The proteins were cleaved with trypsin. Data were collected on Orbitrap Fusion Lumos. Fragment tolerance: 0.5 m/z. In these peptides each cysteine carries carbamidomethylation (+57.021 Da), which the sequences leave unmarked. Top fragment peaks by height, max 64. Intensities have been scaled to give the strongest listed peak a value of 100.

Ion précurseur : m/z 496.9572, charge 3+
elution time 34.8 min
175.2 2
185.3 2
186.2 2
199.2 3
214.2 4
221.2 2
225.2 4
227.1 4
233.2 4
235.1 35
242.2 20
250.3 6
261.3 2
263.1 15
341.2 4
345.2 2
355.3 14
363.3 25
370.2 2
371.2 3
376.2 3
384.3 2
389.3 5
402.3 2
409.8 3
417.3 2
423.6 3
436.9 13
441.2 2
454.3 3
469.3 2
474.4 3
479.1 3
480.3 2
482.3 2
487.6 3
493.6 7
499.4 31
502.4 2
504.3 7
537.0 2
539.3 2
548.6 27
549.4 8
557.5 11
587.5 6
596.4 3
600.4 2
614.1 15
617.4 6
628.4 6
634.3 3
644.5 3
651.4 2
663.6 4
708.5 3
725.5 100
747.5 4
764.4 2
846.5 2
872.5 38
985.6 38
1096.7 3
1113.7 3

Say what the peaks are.
m/z 175.2: y1+
m/z 402.3: y3+
m/z 499.4: y4+
m/z 250.3: y4++
m/z 628.4: y5+
m/z 725.5: y6+
m/z 363.3: y6++
m/z 872.5: y7+
m/z 436.9: y7++
m/z 985.6: y8+
m/z 493.6: y8++
m/z 1113.7: y9+
m/z 557.5: y9++
m/z 614.1: y10++
m/z 663.6: y11++
m/z 263.1: b2+
m/z 376.2: b3+
m/z 504.3: b4+
m/z 617.4: b5+
m/z 764.4: b6+
m/z 482.3: y4-NH3+
m/z 708.5: y6-NH3+
m/z 548.6: y9-H2O++
m/z 600.4: b5-NH3+
m/z 235.1: a2+

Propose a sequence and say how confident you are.
  YVIQLFPEPVKR | very high

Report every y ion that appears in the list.
y1, y3, y4, y5, y6, y7, y8, y9, y10 and y11.